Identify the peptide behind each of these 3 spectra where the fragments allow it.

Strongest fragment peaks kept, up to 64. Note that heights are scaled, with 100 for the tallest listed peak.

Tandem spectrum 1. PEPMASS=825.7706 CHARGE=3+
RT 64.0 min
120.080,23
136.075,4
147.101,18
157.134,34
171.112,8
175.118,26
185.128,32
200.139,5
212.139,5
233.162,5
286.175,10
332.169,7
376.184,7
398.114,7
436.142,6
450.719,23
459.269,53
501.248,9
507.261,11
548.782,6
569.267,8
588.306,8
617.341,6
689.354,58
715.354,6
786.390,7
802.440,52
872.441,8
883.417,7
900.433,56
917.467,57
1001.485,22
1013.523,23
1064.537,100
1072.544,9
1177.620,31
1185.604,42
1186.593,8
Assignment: AITPPHPASQANIIFDITEGNLR (confidence 99%)
Explained peaks: 175.118 = y1, 459.269 = y4, 588.306 = y5, 689.354 = y6, 802.440 = y7, 917.467 = y8, 1064.537 = y9, 1177.620 = y10, 185.128 = b2, 286.175 = b3, 617.341 = b6, 1185.604 = b12, 900.433 = y8-NH3, 450.719 = y8-NH3 2+, 872.441 = y16-H2O 2+, 157.134 = a2, 332.169 = int(PPH), 376.184 = int(IFD), 569.267 = int(PASQAN), 120.080 = imm(F)

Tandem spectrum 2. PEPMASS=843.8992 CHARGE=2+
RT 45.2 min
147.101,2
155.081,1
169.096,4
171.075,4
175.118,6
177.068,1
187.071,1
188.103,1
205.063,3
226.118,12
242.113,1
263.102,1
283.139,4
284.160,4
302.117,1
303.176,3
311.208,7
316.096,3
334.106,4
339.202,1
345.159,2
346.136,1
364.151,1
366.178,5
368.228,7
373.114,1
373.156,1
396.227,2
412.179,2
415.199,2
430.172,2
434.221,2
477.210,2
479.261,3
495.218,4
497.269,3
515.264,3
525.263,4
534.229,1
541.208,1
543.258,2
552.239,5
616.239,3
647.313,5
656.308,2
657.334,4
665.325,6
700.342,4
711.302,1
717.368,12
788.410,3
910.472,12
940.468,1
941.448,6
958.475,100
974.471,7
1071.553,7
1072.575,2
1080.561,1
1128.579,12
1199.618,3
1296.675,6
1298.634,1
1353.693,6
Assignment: no peptide assigned

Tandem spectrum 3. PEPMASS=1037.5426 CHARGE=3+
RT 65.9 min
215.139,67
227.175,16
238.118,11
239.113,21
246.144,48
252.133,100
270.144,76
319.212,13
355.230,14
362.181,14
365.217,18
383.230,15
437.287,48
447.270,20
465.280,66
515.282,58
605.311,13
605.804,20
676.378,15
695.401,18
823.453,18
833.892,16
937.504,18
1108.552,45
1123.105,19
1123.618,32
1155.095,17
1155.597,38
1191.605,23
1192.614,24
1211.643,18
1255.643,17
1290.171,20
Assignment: no reliable match

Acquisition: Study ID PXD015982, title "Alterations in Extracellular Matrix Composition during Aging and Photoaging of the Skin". organism=Homo sapiens. Cryo-milled skin was extracted step-wise into a cellular fraction (NaCl/CHAPS), a soluble ECM fraction (chaotrope) and an insoluble ECM fraction (CNBr digest). Each fraction was digested by FASP with trypsin and analysed by nanoLC C18 120-min gradient on an LTQ Orbitrap Velos with top-20 CID. The digestion used trypsin. The instrument used was LTQ Orbitrap Velos.